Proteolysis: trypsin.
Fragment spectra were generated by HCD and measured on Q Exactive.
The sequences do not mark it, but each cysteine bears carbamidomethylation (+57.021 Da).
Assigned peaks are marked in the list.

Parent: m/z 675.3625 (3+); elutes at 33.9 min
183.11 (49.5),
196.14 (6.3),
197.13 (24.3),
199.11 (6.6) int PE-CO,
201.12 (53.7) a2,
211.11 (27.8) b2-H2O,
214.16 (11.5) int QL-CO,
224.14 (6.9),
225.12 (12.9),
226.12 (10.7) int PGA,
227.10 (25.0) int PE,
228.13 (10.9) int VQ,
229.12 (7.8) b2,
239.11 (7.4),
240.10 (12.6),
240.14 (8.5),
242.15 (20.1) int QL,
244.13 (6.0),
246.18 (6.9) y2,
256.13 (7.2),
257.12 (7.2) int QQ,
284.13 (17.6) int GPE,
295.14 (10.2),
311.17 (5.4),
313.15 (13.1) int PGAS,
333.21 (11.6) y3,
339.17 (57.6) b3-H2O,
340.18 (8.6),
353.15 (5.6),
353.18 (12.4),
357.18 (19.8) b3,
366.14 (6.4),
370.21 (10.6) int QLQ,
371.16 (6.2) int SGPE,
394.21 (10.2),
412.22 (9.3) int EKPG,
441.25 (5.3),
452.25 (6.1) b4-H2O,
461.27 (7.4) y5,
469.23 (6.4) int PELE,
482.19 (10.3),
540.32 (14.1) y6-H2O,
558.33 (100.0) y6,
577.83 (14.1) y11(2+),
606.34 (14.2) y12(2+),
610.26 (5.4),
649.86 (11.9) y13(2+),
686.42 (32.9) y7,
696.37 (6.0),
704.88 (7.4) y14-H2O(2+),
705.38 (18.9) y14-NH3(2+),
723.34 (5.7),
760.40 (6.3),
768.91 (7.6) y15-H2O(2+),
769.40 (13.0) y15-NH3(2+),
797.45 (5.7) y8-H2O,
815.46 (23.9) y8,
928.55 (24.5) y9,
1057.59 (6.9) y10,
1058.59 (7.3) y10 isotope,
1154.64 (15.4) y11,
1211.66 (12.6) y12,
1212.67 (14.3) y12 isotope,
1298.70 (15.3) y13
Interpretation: EVQLQQSGPELEKPGASVK (confident, 99%)
Modifications: none; Chemical formula: C87H146N24O31; Intensity explained: 75%; Backbone bonds with an ion: 13 of 18; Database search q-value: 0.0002